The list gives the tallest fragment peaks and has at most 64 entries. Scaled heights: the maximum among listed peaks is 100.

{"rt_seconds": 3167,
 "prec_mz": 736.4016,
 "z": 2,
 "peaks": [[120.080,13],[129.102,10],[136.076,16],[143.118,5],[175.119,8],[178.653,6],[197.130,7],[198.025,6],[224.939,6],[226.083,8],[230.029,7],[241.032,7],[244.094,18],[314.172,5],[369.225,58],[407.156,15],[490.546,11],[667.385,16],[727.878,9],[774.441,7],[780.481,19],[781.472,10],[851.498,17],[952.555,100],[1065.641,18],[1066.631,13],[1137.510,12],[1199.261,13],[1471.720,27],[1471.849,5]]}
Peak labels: 136.08 is Y immonium, 175.12 is y_1, 197.13 is int VP, 226.08 is b_2-18, 244.09 is b_2, 369.23 is y_3, 407.16 is b_3, 667.39 is y_6, 727.88 is precursor-17^2, 780.48 is y_7, 851.50 is y_8, 952.56 is y_9, 1065.64 is y_10
Shortlist:
1) ENYITALQAVPPR [0.99]
Modified residues: none; Calculated monoisotopic mass: 1470.7831 Da; Cleavages seen: 8 of 12; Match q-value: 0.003; From protein: Amyloid-beta precursor protein (APP, P05067); Location: 474-486; Taxon: Homo sapiens; Neutral mass: 1470.789 Da; Residues whose order the peaks leave open: E1-N2, Q8-V10

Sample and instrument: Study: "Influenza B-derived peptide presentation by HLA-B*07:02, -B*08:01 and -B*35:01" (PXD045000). The sample was sourced from Homo sapiens. Which protease was used? None; the peptides were measured undigested. Spectra were acquired on Q Exactive.